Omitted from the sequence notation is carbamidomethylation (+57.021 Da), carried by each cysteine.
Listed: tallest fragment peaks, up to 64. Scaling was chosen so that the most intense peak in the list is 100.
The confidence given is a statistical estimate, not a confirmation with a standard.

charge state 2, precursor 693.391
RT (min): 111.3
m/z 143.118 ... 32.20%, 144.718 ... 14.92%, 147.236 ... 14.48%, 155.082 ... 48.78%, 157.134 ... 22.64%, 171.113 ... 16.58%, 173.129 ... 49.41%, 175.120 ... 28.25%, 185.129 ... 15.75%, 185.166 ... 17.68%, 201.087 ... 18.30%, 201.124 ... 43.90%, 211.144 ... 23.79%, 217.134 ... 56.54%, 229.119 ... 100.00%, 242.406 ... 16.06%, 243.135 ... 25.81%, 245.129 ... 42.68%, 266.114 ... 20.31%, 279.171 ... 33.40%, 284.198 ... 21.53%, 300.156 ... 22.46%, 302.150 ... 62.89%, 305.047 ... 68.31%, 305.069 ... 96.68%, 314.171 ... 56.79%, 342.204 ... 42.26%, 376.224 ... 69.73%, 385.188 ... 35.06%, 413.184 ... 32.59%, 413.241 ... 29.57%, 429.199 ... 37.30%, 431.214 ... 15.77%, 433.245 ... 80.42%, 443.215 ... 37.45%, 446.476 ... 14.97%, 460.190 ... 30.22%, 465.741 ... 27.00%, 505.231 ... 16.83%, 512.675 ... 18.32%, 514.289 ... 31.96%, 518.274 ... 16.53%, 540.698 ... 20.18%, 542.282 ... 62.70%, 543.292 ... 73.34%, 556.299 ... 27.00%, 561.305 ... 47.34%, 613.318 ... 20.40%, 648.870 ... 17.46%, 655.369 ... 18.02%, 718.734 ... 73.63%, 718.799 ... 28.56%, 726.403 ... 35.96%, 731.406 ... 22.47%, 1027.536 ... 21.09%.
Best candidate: VEIEAIAVQGPFI
Probability: 0.99
Mods: none
Elemental formula: C65H104N14O19
Monoisotopic mass: 1384.7602 Da
Bonds covered: 9 of 12
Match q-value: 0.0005
Organism: Mus musculus
Cleavage: one end was not made by the enzyme
Order taken from the database: V1-E2, E4-A5, F12-I13
Fragment ions: 279.171 y2, 376.224 y3, 433.245 y4, 561.305 y5, 731.406 y7, 229.119 b2, 342.204 b3, 542.282 b5, 655.369 b6, 726.403 b7, 1027.536 y10-NH3, 201.124 a2, 514.289 a5, 284.198 int(IAV), 302.150 int(GPF), 314.171 int(IEA), 443.215 int(EIEA)

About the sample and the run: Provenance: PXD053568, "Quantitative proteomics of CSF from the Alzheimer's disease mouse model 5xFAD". The sample originates from Mus musculus. Conditions of this sample: material: cerebrospinal fluid. The proteins had been digested by trypsin. The mass spectrometer used was Q Exactive HF, with HCD as the fragmentation method.